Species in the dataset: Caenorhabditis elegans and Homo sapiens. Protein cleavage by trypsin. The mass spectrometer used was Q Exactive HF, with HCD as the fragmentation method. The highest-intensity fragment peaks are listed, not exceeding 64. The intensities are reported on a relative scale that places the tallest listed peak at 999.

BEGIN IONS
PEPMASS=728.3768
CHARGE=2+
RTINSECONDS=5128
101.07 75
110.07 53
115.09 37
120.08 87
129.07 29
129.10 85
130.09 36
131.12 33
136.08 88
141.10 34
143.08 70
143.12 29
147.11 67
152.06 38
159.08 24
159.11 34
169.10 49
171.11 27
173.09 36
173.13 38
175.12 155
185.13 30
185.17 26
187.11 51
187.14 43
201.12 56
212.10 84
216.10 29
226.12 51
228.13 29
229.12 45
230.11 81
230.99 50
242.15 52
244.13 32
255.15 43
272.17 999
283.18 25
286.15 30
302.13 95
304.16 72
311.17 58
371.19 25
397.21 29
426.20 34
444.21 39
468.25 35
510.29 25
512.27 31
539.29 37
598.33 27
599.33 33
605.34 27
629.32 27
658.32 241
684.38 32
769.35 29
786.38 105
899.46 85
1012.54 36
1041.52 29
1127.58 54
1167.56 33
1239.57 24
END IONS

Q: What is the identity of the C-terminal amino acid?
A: Arginine [R].

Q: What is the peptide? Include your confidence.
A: AASVDLLQPSSDPR
Confidence in the match: almost certain
Alternative assignments: none found

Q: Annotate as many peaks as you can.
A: {"101.07": "imm Q", "115.09": "a2", "143.08": "b2", "159.08": "internal-AS", "159.11": "internal-SV-CO", "169.10": "internal-SV-H2O", "175.12": "y1", "187.11": "internal-SV", "201.12": "internal-DL-CO", "212.10": "b3-H2O", "226.12": "internal-QP", "229.12": "internal-DL", "230.11": "b3", "242.15": "internal-LQ", "255.15": "y2-NH3", "272.17": "y2", "302.13": "internal-SVD", "311.17": "b4-H2O", "426.20": "b5-H2O", "444.21": "b5", "539.29": "b6-H2O", "658.32": "y6", "769.35": "y7-NH3", "786.38": "y7", "899.46": "y8", "1012.54": "y9", "1127.58": "y10", "1167.56": "b12-NH3"}

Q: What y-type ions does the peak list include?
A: y1, y2, y6, y7, y8, y9 and y10.

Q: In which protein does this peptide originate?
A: Calx-beta domain-containing protein (ncx-2, H2KYP2, Caenorhabditis elegans), residues 635 to 648 (other genes whose proteins hold it: 1).